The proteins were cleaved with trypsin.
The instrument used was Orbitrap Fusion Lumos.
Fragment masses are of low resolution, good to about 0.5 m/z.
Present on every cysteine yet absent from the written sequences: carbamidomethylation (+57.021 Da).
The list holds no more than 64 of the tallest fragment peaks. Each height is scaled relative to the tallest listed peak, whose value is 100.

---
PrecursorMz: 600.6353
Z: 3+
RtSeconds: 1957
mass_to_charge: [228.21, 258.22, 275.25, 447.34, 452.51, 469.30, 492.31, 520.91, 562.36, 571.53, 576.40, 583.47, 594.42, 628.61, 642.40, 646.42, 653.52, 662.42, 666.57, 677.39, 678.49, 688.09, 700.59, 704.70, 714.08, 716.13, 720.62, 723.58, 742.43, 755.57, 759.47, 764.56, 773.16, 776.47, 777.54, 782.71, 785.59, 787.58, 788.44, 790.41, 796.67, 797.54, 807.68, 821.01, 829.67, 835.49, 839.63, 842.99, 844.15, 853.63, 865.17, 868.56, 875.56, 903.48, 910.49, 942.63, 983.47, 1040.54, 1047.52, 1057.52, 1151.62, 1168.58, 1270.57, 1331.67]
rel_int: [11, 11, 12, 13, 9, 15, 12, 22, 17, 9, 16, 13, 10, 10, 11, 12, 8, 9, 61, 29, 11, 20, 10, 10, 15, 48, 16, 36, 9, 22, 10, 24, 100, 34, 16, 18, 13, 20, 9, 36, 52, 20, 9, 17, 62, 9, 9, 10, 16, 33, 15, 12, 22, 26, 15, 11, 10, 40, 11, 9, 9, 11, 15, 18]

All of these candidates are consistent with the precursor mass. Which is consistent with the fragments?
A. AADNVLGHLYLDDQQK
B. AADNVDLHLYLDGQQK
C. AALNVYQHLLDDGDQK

Candidate C: AALNVYQHLLDDGDQK. b and y ions that find a matching peak: 4 for A, 5 for B and 17 for C.

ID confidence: 99%
Matched peaks: 275.25 (y2 +QK), 447.34 (y4 +GD), 790.41 (y7 +LDD), 903.48 (y8 +L), 452.51 (y8(2+)), 1040.54 (y9 +H), 520.91 (y9(2+)), 1168.58 (y10 +Q), 1331.67 (y11 +Y), 666.57 (y11(2+)), 716.13 (y12(2+) +V), 773.16 (y13(2+) +N), 829.67 (y14(2+) +L), 865.17 (y15(2+) +A), 469.30 (b5), 258.22 (y2-NH3), 1151.62 (y10-NH3), 742.43 (b7-H2O), 228.21 (a3), 562.36 (y5 or b10(2+)), 677.39 (y6 or b12(2+))